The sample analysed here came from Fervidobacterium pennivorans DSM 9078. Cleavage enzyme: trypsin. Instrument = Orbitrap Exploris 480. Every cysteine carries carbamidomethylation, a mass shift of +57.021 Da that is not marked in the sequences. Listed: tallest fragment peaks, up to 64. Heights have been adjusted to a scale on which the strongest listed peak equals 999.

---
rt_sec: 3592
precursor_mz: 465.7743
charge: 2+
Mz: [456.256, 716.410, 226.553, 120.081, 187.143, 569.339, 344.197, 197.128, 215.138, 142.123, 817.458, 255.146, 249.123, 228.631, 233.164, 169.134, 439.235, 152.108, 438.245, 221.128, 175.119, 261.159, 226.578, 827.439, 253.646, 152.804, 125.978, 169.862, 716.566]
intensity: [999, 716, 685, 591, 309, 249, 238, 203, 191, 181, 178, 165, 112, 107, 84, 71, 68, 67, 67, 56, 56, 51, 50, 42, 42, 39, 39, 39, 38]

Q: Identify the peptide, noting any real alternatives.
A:
#1 LTFLPSPR | 0.99

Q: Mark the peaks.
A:
m/z 120.081: Imm-F
m/z 175.119: y1
m/z 187.143: a2
m/z 197.128: b2-H2O
m/z 215.138: b2
m/z 221.128: int(TF-CO)
m/z 228.631: y4 2+
m/z 233.164: int(FL-CO)
m/z 249.123: int(TF)
m/z 255.146: y2-NH3
m/z 261.159: int(FL)
m/z 344.197: b3-H2O
m/z 438.245: y4-H2O
m/z 456.256: y4
m/z 569.339: y5
m/z 716.410: y6
m/z 817.458: y7

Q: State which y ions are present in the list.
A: y1, y4, y5, y6 and y7.